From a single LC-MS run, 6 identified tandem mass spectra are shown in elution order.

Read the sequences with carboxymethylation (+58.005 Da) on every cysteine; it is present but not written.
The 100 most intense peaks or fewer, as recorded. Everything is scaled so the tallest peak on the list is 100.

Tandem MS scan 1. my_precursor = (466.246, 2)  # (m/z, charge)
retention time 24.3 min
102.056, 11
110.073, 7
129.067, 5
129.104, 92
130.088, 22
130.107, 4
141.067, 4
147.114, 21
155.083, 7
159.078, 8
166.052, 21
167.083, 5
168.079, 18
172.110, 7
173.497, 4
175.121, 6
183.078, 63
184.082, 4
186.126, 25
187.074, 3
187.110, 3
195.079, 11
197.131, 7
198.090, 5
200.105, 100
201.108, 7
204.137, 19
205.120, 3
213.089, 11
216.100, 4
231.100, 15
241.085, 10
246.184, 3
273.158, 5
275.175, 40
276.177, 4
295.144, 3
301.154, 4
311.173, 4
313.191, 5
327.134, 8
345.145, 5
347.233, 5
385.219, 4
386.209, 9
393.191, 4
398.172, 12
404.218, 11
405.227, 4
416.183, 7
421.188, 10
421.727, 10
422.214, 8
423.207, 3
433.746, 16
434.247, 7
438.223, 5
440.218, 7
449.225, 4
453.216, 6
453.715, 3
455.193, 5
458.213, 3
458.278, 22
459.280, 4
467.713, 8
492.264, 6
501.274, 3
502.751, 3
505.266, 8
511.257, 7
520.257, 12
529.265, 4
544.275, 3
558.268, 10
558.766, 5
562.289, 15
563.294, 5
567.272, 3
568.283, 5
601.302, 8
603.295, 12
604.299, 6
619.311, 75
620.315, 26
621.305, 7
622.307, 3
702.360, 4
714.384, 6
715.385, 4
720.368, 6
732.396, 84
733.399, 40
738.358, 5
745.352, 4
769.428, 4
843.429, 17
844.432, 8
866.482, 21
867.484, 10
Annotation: 102.056 E immonium | 129.067 internal-AG | 129.104 y(1)-H2O | 130.088 y(1)-NH3 | 130.107 y(1)-H2O 13C | 141.067 internal-GT-H2O | 147.114 y(1) | 159.078 internal-GT | 172.110 a(2) | 183.078 b(2)-NH3 | 184.082 b(2)-NH3 13C | 186.126 y(2)-H2O | 187.110 y(2)-NH3 | 198.090 internal-GGT-H2O | 200.105 b(2) | 201.108 b(2) 13C | 204.137 y(2) | 213.089 internal-TE-H2O | 216.100 internal-GGT | 231.100 internal-TE | 275.175 y(3) | 276.177 y(3) 13C | 301.154 y(7)-H2O++ | 313.191 b(3) | 345.145 internal-GGTE | 386.209 y(4)-H2O | 404.218 y(4) | 421.727 y(9)-H2O++ | 422.214 y(9)-NH3++ | 505.266 y(5) | 511.257 b(6)-NH3 | 544.275 y(6)-H2O | 562.289 y(6) | 563.294 y(6) 13C | 601.302 y(7)-H2O | 619.311 y(7) | 620.315 y(7) 13C | 714.384 y(8)-H2O | 715.385 y(8)-H2O 13C | 732.396 y(8) | 733.399 y(8) 13C | 843.429 y(9)-NH3 | 844.432 y(9)-NH3 13C
Candidate: AQLGGTEAGK, probability 0.99
Bond coverage: 8 of 9; Neutral mass: 930.477 Da; Order taken from the database: A1-Q2

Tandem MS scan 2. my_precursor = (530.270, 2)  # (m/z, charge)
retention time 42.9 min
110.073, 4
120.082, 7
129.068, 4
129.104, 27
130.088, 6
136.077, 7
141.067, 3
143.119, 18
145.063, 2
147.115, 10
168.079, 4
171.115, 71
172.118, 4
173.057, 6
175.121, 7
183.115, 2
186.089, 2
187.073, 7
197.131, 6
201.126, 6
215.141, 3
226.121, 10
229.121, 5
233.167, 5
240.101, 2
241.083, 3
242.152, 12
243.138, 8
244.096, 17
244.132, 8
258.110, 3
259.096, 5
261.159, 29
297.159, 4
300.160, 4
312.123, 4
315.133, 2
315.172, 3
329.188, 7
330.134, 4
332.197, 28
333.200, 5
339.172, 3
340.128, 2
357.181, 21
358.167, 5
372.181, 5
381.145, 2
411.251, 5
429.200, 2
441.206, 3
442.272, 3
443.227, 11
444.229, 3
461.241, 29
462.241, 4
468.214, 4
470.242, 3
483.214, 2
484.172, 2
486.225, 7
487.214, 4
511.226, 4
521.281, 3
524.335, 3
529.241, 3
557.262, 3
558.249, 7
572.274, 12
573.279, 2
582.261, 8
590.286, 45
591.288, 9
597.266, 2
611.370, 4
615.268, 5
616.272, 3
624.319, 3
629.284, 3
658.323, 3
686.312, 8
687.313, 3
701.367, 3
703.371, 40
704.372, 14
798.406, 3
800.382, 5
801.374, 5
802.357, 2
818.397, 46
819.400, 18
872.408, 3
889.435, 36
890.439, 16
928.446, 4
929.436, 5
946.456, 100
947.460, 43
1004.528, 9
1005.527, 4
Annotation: 129.068 internal-GA | 129.104 y(1)-H2O | 130.088 y(1)-NH3 | 143.119 a(2) | 147.115 y(1) | 171.115 b(2) | 172.118 b(2) 13C | 186.089 internal-AN | 187.073 internal-AD | 201.126 internal-DL-CO | 215.141 internal-LE-CO | 229.121 internal-DL | 241.083 internal-EE-H2O | 242.152 b(3) | 243.138 internal-LE | 244.096 internal-GAD | 244.132 y(2)-NH3 | 259.096 internal-EE | 261.159 y(2) | 300.160 internal-ADL | 312.123 internal-EEA-H2O | 315.133 internal-EAN | 315.172 y(3)-NH3 | 329.188 a(4) | 330.134 internal-EEA | 332.197 y(3) | 333.200 y(3) 13C | 339.172 b(4)-H2O | 357.181 b(4) | 358.167 internal-DLE | 372.181 internal-LEE | 429.200 internal-ADLE | 443.227 y(4)-H2O | 444.229 y(4)-H2O 13C | 461.241 y(4) | 462.241 y(4) 13C | 572.274 y(5)-H2O | 573.279 y(5)-H2O 13C | 590.286 y(5) | 591.288 y(5) 13C | 703.371 y(6) | 704.372 y(6) 13C | 800.382 y(7)-H2O | 801.374 y(7)-NH3 | 818.397 y(7) | 819.400 y(7) 13C | 872.408 y(8)-NH3 | 889.435 y(8) | 890.439 y(8) 13C | 928.446 y(9)-H2O | 929.436 y(9)-NH3 | 946.456 y(9) | 947.460 y(9) 13C
Candidate: LGADLEEANK, probability 0.99
Bond coverage: 9 of 9; Neutral mass: 1058.525 Da; Order taken from the database: none

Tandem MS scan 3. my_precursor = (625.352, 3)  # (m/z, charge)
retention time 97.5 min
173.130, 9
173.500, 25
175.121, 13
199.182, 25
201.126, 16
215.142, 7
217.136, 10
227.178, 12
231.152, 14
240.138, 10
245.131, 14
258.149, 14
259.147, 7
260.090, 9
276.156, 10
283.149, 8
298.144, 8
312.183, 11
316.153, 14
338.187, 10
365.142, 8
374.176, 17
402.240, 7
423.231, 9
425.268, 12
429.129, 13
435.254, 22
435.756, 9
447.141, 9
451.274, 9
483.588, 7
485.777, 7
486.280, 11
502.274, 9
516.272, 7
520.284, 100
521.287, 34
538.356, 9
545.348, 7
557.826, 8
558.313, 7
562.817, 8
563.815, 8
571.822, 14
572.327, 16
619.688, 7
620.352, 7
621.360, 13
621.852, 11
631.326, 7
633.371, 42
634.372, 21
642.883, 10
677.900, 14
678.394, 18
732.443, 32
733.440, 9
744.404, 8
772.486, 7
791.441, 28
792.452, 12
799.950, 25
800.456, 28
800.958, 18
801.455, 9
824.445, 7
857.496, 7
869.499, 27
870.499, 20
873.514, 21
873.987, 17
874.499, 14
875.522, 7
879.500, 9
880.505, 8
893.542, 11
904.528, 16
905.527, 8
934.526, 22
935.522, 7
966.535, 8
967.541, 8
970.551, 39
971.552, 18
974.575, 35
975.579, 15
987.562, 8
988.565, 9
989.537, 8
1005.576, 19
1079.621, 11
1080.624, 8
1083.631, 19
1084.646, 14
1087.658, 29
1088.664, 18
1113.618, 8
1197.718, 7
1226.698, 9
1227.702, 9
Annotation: 258.149 y(2)-H2O | 259.147 b(2)-NH3 | 276.156 y(2) | 298.144 internal-SLD-H2O | 316.153 internal-SLD | 338.187 internal-THV | 374.176 internal-PFE | 423.231 y(3) | 435.254 y(7)++ | 435.756 y(7)++ 13C | 451.274 internal-ITHV | 485.777 y(8)++ | 502.274 y(4)-H2O | 520.284 y(4) | 521.287 y(4) 13C | 562.817 b(10)-H2O++ | 571.822 b(10)++ | 572.327 b(10)++ 13C | 619.688 precursor-NH3+++ | 621.360 b(11)++ | 633.371 y(5) | 634.372 y(5) 13C | 677.900 b(12)++ | 732.443 y(6) | 733.440 y(6) 13C | 791.441 b(7) | 869.499 y(7) | 870.499 y(7) 13C | 904.528 b(8) | 905.527 b(8) 13C | 970.551 y(8) | 971.552 y(8) 13C | 987.562 b(9)-H2O | 988.565 b(9)-H2O 13C | 1005.576 b(9) | 1083.631 y(9)
Candidate: KFSLDSLITHVLPFEK, probability 0.99
Bond coverage: 8 of 15; Neutral mass: 1873.034 Da; Order taken from the database: K1-L7, E15-K16

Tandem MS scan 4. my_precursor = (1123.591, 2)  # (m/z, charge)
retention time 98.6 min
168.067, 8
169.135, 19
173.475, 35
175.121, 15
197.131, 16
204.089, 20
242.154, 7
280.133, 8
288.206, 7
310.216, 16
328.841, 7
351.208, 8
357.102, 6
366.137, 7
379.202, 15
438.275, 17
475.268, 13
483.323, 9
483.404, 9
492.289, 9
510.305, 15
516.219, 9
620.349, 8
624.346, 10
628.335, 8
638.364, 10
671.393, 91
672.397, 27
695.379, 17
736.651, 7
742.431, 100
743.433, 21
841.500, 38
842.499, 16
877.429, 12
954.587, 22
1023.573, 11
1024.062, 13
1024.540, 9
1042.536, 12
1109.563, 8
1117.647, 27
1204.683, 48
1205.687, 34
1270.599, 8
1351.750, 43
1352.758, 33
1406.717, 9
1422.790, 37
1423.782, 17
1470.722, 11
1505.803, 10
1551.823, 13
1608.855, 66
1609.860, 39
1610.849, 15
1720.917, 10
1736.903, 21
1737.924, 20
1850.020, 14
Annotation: 169.135 internal-PV-CO | 175.121 y(1) | 197.131 internal-PV | 242.154 internal-LQ | 280.133 b(3)-H2O | 310.216 internal-PVL | 379.202 b(4)-H2O | 438.275 internal-PVLQ | 475.268 y(5) | 492.289 b(5)-H2O | 510.305 b(5) | 620.349 b(6)-H2O | 624.346 internal-PVLQGE | 638.364 b(6) | 671.393 y(7) | 672.397 y(7) 13C | 695.379 b(7) | 742.431 y(8) | 743.433 y(8) 13C | 841.500 y(9) | 842.499 y(9) 13C | 954.587 y(10) | 1023.573 y(20)++ | 1042.536 b(10) | 1117.647 y(11) | 1204.683 y(12) | 1205.687 y(12) 13C | 1351.750 y(13) | 1352.758 y(13) 13C | 1422.790 y(14) | 1423.782 y(14) 13C | 1551.823 y(15) | 1608.855 y(16) | 1609.860 y(16) 13C | 1736.903 y(17) | 1850.020 y(18)
Candidate: EAPVLQGEAFSYLVAPVGGSVR, probability 0.99
Bond coverage: 15 of 21; Neutral mass: 2245.167 Da; Order taken from the database: E1-A2, P3-V4, P16-V17, G18-V21

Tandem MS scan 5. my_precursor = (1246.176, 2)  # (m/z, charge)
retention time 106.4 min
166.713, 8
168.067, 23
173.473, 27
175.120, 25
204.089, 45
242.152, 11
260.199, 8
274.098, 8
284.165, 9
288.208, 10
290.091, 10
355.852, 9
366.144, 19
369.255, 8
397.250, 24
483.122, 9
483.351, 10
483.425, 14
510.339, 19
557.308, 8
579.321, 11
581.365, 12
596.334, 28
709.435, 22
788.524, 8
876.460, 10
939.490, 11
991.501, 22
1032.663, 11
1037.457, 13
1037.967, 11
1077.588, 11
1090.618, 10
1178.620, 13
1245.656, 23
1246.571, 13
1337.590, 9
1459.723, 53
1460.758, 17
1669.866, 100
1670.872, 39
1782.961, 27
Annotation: 242.152 b(2) | 260.199 y(2) | 284.165 internal-PSV | 397.250 internal-PSVI | 579.321 b(6)-NH3 | 596.334 b(6) | 709.435 b(7) | 876.460 y(7) | 991.501 y(8) | 1032.663 b(10) | 1459.723 y(13) | 1669.866 y(15) | 1670.872 y(15) 13C | 1782.961 y(16)
Candidate: IQAPSVILPLPGQSVDQLCVDLK, probability 0.90
Bond coverage: 8 of 22; Neutral mass: 2490.337 Da; Order taken from the database: I1-Q2, A3-V6, P9-L10, P11-V15, Q17-D21, L22-K23

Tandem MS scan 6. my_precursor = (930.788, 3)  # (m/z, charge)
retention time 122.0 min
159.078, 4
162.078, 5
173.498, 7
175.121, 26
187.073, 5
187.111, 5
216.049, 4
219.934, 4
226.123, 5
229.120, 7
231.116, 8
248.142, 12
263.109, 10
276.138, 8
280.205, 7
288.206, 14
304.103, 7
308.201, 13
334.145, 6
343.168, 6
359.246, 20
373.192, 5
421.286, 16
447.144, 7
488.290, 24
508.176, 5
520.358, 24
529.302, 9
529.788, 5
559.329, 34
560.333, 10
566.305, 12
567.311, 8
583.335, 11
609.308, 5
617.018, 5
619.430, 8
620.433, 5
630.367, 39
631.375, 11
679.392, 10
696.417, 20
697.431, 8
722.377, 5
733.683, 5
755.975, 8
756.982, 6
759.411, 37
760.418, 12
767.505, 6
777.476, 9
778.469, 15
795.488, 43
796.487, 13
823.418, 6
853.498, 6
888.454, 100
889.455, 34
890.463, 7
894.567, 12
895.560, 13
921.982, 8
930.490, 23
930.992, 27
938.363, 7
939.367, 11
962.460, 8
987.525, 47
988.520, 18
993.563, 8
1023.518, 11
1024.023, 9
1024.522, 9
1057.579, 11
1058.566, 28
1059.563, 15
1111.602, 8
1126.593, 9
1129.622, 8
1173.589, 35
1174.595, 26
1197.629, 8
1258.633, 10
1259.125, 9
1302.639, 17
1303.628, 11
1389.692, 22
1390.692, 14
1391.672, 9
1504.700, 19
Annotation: 159.078 internal-AS | 175.121 y(1) | 187.073 internal-AD | 229.120 internal-VE | 288.206 y(2) | 308.201 internal-PPI | 343.168 internal-AAEA | 359.246 y(3) | 421.286 internal-PPIL | 447.144 internal-DSED | 488.290 y(4) | 520.358 internal-PPILV | 529.788 y(10)++ | 559.329 y(5) | 560.333 y(5) 13C | 619.430 internal-PPILVV | 620.433 internal-PPILVV 13C | 630.367 y(6) | 631.375 y(6) 13C | 759.411 y(7) | 760.418 y(7) 13C | 888.454 y(8) | 889.455 y(8) 13C | 890.463 y(8) 13C2 | 987.525 y(9) | 988.520 y(9) 13C | 1057.579 b(9) | 1058.566 y(10) | 1059.563 y(10) 13C | 1111.602 b(10)-NH3 | 1173.589 y(11) | 1174.595 y(11) 13C | 1302.639 y(12) | 1504.700 y(14)
Candidate: QYPPILVVM[Oxidation]ASADSEDAVEEAAEALR, probability 0.99
Bond coverage: 14 of 25; Neutral mass: 2789.342 Da; Order taken from the database: Q1-M9, A10-A12, D13-S14

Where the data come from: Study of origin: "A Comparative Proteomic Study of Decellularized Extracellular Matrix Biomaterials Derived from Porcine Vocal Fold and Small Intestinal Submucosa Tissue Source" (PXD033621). Organism of origin: Sus scrofa. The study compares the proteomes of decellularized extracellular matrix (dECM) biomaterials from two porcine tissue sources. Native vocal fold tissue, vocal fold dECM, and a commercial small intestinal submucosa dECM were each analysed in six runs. Vocal fold dECM made by NaCl lysis, nuclease and isopropanol washes, then cryomilling. Lysates run as a single stacking gel band, reduced with DTT, alkylated with iodoacetic acid, trypsin digested. Nano-LC C18 3 h gradient, Orbitrap Fusion, HCD top speed. Experimental condition: material: small intestinal submucosa; treatment: decellularized (commercial). Proteins were subjected to digestion with trypsin. Instrument | Orbitrap Fusion.